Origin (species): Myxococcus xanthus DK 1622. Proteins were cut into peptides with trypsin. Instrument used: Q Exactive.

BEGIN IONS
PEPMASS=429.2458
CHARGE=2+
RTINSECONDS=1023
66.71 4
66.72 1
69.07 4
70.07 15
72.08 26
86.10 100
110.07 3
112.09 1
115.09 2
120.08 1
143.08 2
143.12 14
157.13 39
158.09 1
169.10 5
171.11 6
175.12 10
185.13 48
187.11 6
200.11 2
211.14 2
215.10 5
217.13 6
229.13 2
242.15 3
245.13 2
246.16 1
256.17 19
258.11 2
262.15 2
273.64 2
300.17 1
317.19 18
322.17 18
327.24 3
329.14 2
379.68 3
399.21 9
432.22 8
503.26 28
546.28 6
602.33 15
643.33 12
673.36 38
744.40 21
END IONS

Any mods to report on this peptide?
The answer is no.

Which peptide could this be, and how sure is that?
IAAVADAAR
Probability: 99%

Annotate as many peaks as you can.
72.08 imm V, 86.10 imm L/I, 112.09 imm R-NH3, 115.09 AA-CO internal, 143.08 AA internal, 143.12 AV-CO internal, 157.13 a2, 158.09 y1-NH3, 171.11 AV internal, 175.12 y1, 185.13 b2, 229.13 y2-NH3, 242.15 AAV internal, 246.16 y2, 256.17 b3, 258.11 ADA internal, 300.17 y3-NH3, 317.19 y3, 329.14 ADAA internal, 432.22 y4, 503.26 y5, 602.33 y6, 673.36 y7, 744.40 y8

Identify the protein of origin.
Large ribosomal subunit protein uL18 (rplR, Q1D759), residues 104 to 112.

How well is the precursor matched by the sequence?
Error in ppm: +0.4 (calculated m/z 429.2456).

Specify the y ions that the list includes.
y1, y2, y3, y4, y5, y6, y7 and y8.